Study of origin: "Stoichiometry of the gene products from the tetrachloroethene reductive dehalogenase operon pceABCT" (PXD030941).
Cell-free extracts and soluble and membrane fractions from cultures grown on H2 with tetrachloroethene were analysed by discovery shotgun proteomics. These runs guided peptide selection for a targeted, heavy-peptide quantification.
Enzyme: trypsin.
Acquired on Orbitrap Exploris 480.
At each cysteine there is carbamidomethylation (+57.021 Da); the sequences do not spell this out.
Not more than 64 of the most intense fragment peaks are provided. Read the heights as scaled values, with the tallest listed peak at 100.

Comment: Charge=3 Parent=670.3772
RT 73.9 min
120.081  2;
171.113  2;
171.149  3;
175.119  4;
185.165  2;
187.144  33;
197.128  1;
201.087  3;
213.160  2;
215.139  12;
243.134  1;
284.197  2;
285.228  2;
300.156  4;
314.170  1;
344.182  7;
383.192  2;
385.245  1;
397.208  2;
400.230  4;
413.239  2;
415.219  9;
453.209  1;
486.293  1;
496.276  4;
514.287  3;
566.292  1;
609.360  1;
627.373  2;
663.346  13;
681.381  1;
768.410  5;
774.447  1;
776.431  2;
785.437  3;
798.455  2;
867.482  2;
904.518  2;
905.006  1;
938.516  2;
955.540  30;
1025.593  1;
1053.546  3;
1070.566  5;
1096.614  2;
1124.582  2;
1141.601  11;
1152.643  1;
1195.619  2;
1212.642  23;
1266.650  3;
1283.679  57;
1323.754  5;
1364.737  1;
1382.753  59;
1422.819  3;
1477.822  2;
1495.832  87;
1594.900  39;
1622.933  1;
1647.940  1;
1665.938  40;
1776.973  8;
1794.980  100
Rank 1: TIEAVLVAAADAVSAARPGAR
Certainty: almost certain
Other contenders: nothing close
PTMs: none
Calculated mass: 2008.1065 Da
Precursor error: +1.6 ppm
Bonds covered: 14 of 20
Precursor neutral mass: 2008.110 Da
Assignments:
- y1, 175.119
- y4, 400.230
- y8, 785.437
- y10, 955.540
- y11, 1070.566
- y12, 1141.601
- y13, 1212.642
- y14, 1283.679
- y16, 1495.832
- y17, 1594.900
- y18, 1665.938
- y19, 1794.980
- b2, 215.139
- b3, 344.182
- b4, 415.219
- b5, 514.287
- b6, 627.373
- b15, 1382.753
- y7-NH3, 681.381
- y8-NH3, 768.410
- y9-NH3, 867.482
- y10-NH3, 938.516
- y11-NH3, 1053.546
- y12-NH3, 1124.582
- y13-NH3, 1195.619
- y14-NH3, 1266.650
- y16-H2O, 1477.822
- y18-H2O, 1647.940
- y19-H2O, 1776.973
- b2-H2O, 197.128
- b4-H2O, 397.208
- b5-H2O, 496.276
- b6-H2O, 609.360
- b15-H2O, 1364.737
- a2, 187.144
- a5, 486.293
- int(AV), 171.113
- int(VL-CO), 185.165
- int(EA), 201.087
- int(VL), 213.160
- int(IE), 243.134
- int(AVL), 284.197
- int(EAV), 300.156
- int(IEA), 314.170
- int(IEAV), 413.239